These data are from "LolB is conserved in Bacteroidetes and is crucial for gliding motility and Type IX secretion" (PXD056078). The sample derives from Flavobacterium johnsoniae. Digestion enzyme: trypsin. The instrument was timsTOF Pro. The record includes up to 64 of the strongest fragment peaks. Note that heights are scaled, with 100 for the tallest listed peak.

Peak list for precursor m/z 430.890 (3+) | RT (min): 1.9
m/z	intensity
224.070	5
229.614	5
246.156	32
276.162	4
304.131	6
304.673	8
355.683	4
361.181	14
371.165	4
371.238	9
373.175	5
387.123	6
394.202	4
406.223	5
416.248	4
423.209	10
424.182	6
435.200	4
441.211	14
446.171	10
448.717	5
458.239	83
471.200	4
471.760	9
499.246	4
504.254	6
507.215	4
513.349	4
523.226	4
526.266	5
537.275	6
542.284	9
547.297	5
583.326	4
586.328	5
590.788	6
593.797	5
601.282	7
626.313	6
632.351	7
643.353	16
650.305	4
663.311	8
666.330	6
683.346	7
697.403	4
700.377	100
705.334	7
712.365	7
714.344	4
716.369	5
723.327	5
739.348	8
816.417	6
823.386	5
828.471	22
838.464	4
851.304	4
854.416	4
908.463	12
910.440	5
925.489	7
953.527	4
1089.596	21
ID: SNFNKGGKPDAR
Confidence in the match: confident
PTMs: none
Molecular formula: C54H87N19O18
Explained intensity: 60%
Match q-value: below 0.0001
Source protein: Small ribosomal subunit protein uS3 (rpsC, A5FMZ4)
Position in protein: 238-249
Taxon: Flavobacterium johnsoniae
Measured neutral mass: 1289.648 Da
Order not shown by the fragments: S1-N2, A11-R12
Peak annotations: 246.156 (y2); 361.181 (y3); 371.238 (internal KGGK); 406.223 (y8-NH3 2+); 441.211 (y4-NH3); 446.171 (b4-NH3); 458.239 (y4); 471.760 (y9 2+); 504.254 (internal NFNK); 586.328 (y5); 593.797 (y11-NH3 2+); 643.353 (y6); 683.346 (y7-NH3); 700.377 (y7); 705.334 (b7); 828.471 (y8); 925.489 (y9-NH3); 1089.596 (y10)